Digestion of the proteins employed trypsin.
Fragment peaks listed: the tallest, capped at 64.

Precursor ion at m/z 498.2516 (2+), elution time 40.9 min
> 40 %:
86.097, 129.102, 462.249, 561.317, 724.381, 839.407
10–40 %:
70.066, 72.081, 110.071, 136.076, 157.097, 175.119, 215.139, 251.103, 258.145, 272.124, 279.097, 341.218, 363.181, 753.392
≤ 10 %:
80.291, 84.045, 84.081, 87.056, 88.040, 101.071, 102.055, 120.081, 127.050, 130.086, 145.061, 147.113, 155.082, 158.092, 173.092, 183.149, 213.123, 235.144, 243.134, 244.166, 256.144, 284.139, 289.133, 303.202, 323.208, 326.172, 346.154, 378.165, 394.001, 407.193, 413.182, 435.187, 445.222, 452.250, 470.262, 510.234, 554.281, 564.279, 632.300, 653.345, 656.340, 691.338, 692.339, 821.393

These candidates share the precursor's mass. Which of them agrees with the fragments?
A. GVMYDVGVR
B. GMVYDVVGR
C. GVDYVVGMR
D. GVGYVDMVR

Selected: C, GVDYVVGMR. The matched b and y ions number 4 for A, 2 for B, 10 for C and 4 for D.

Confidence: 0.99
Annotation: 175.119 y1, 363.181 y3, 462.249 y4, 561.317 y5, 724.381 y6, 839.407 y7, 157.097 b2, 272.124 b3, 435.187 b4, 821.393 b8, 158.092 y1-NH3, 289.133 y2-NH3, 346.154 y3-NH3, 445.222 y4-NH3, 129.102 a2, 407.193 a4, 251.103 internal DY-CO, 279.097 internal DY, 378.165 internal VDY, 72.081 immonium V, 88.040 immonium D, 136.076 immonium Y